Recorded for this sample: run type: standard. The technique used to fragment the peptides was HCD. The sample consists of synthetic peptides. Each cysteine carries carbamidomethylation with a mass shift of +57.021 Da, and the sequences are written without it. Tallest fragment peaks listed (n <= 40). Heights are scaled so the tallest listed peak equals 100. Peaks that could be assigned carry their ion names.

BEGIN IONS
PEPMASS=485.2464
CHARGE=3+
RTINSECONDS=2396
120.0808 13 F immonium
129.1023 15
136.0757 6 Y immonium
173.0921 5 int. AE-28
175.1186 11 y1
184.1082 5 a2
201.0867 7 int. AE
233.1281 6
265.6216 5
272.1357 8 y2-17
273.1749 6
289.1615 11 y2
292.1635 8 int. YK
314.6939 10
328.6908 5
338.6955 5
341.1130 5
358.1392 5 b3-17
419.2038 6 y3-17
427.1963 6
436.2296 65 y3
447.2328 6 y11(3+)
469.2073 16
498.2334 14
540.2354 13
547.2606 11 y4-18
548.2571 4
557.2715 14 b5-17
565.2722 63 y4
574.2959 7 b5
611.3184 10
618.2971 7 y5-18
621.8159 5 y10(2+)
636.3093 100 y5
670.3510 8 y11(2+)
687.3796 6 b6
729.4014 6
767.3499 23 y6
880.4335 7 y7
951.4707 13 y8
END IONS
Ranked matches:
1) NPYKALMAEFNR (99%)
PTMs: none
Formula: C65H100N18O18S
Calculated mass: 1452.7184 Da
Error: -0.7 ppm
Measured neutral mass: 1452.717 Da
Order not fixed by the main ion series: Y3-K4